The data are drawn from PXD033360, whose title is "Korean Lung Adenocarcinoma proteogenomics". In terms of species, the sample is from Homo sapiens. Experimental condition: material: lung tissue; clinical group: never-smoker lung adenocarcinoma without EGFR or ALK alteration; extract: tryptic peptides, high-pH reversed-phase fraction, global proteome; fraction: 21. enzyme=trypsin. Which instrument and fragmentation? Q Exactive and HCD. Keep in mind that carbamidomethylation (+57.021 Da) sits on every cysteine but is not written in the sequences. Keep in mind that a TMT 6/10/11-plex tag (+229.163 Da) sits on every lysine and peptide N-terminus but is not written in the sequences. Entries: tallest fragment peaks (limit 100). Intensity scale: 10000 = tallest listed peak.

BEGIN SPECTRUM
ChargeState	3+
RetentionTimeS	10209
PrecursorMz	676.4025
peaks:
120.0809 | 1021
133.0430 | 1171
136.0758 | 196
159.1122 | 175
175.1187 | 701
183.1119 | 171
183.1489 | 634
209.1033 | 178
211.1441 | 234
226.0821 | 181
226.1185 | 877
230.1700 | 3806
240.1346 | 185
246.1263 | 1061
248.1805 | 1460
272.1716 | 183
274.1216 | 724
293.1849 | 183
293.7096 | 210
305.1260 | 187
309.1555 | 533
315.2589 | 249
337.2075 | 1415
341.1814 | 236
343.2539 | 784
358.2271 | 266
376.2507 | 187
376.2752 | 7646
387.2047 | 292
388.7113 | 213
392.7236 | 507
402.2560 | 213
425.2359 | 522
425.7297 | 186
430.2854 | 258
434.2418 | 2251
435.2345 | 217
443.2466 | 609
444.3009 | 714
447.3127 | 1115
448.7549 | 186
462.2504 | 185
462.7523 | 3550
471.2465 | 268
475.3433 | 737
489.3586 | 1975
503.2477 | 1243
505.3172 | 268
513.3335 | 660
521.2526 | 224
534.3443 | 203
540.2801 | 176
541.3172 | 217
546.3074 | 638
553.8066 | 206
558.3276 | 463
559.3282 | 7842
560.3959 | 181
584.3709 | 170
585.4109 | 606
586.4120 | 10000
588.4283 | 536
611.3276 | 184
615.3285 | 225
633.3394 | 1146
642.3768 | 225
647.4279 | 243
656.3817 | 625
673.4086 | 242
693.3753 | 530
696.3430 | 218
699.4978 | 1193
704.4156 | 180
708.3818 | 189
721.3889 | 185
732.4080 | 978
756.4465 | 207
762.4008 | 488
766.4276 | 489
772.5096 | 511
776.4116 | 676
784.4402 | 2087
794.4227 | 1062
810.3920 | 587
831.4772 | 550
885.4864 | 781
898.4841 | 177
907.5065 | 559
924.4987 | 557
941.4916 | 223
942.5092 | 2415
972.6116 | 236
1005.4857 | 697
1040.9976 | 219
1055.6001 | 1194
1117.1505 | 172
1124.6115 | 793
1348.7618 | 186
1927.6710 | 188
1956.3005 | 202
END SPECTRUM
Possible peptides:
* ITDPQTGLCLLPLK (confidence 0.99)
Theoretical neutral mass: 2026.1902 Da; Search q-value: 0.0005; Organism: Homo sapiens; Precursor neutral mass: 2026.186 Da; Peptide ends: one end was not made by the enzyme
Explained peaks: y1 = 376.28, y2 = 489.36, y3 = 586.41, y3++ = 293.71, y4 = 699.50, y6 = 972.61, b1 = 343.25, b2 = 444.30, b3 = 559.33, b4 = 656.38, b5 = 784.44, b6 = 885.49, b7 = 942.51, b8 = 1055.60, b3-H2O = 541.32, b5-H2O = 766.43, b7-H2O = 924.50, a1 = 315.26, a5 = 756.45, internal LP-CO = 183.15, internal LP = 211.14, internal PQ = 226.12, internal LC-CO = 246.13, internal LC = 274.12, internal LCL = 387.20, Imm-C(cam) = 133.04, cleaved tag = 230.17